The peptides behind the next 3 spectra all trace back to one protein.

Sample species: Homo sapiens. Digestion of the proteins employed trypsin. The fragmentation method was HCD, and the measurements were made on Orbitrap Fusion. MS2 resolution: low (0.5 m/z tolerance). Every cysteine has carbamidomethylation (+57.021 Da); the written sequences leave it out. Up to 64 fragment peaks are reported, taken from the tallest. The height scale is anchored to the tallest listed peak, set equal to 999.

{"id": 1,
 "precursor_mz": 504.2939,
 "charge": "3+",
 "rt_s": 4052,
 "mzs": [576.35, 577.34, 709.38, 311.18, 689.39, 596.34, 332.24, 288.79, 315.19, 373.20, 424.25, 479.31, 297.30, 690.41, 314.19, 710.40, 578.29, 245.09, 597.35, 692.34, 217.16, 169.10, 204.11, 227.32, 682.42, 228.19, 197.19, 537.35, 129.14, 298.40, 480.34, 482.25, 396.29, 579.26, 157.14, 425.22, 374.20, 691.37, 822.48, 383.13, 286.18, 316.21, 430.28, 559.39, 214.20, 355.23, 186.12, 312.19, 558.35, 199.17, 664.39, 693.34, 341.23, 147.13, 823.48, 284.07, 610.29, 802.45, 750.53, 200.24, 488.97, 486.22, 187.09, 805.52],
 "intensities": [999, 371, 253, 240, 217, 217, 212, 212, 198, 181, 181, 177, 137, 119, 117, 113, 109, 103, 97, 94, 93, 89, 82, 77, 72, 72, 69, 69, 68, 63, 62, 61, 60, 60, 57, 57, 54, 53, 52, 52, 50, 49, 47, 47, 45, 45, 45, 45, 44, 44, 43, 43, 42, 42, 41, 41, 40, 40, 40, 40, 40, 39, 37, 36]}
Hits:
1) VGEPVNLLIPFQGK [very strong, 99%]
Peak identities:
* 147.13 = y(1)
* 157.14 = b(2)
* 186.12 = y(2)-H2O
* 204.11 = y(2)
* 286.18 = b(3)
* 288.79 = y(5)++
* 314.19 = y(3)-H2O
* 315.19 = y(3)-NH3
* 332.24 = y(3)
* 383.13 = b(4)
* 479.31 = y(4)
* 480.34 = y(4) iso1
* 482.25 = b(5)
* 558.35 = y(5)-H2O
* 576.35 = y(5)
* 577.34 = y(5) iso1
* 596.34 = b(6)
* 597.35 = b(6) iso1
* 689.39 = y(6)
* 690.41 = y(6) iso1
* 709.38 = b(7)
* 710.40 = b(7) iso1
* 802.45 = y(7)
* 805.52 = b(8)-NH3
* 822.48 = b(8)

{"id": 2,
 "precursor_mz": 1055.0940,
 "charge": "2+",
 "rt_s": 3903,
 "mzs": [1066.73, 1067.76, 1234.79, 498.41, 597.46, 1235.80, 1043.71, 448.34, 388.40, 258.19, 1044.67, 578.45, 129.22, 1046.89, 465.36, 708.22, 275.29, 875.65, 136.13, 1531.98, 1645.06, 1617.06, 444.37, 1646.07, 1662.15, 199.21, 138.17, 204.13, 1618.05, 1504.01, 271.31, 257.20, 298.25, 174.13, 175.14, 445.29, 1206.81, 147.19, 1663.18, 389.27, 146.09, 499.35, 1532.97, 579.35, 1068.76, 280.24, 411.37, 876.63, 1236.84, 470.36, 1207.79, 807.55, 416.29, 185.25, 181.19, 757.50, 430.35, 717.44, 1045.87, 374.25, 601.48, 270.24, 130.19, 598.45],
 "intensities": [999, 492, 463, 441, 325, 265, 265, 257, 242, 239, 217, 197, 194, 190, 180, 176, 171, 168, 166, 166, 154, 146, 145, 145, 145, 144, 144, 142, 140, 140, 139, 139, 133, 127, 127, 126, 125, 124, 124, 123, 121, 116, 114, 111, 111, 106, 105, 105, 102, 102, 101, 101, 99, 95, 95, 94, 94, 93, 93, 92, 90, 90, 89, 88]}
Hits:
1) LRLDVPISGDPAPTVIW(kyn)QK [strong, 90%]
Peak identities:
* 129.22 = y(1)-H2O
* 147.19 = y(1)
* 257.20 = y(2)-H2O
* 258.19 = y(2)-NH3
* 270.24 = b(2)
* 275.29 = y(2)
* 448.34 = y(3)-NH3
* 465.36 = y(3)
* 470.36 = a(4)
* 498.41 = b(4)
* 499.35 = b(4) iso1
* 578.45 = y(4)
* 597.46 = b(5)
* 598.45 = b(5) iso1
* 807.55 = b(7)
* 875.65 = y(7)
* 1043.71 = y(9)
* 1044.67 = y(9) iso1
* 1066.73 = b(10)
* 1067.76 = b(10) iso1
* 1206.81 = a(12)
* 1234.79 = b(12)
* 1235.80 = b(12) iso1
* 1504.01 = a(15)
* 1531.98 = b(15)
* 1532.97 = b(15) iso1
* 1617.06 = a(16)
* 1645.06 = b(16)
* 1646.07 = b(16) iso1

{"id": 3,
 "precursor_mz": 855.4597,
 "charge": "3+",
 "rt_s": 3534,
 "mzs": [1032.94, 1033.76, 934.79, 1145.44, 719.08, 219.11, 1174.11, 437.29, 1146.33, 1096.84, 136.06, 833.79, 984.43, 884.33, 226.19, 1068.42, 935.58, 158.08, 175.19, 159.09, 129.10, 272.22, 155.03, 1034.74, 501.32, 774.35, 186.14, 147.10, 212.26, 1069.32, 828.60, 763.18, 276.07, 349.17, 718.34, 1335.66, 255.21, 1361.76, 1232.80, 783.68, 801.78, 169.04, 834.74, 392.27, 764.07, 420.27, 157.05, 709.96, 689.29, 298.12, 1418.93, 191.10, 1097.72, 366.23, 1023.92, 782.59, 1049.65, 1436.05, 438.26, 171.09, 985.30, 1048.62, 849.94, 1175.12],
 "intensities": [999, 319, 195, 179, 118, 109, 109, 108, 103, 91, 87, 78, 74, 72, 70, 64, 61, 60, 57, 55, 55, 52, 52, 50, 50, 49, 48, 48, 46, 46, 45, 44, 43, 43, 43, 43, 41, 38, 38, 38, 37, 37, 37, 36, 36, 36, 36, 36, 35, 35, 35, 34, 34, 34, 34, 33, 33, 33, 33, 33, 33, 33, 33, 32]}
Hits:
1) M(ox)AGPGAPVTTTEPVTVQEILQRPR [very strong, 98%]
Peak identities:
* 175.19 = y(1)
* 191.10 = a(2)
* 219.11 = b(2)
* 255.21 = y(2)-NH3
* 272.22 = y(2)
* 276.07 = b(3)
* 501.32 = b(6)
* 782.59 = y(6)
* 833.79 = y(14)++
* 884.33 = y(15)++
* 934.79 = y(16)++
* 1032.94 = y(18)++
* 1068.42 = y(19)++
* 1096.84 = y(20)++
* 1145.44 = y(21)++
* 1174.11 = y(22)++
* 1436.05 = y(12)

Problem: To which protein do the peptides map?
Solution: Myosin-binding protein C, cardiac-type (MYBPC3, Q14896).

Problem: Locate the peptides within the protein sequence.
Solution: LRLDVPISGDPAPTVIWQK (667-685), MAGPGAPVTTTEPVTVQEILQRPR (949-972), VGEPVNLLIPFQGK (987-1000).

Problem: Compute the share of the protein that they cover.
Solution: The peptides include 57 of the 1274 residues of the protein (4%).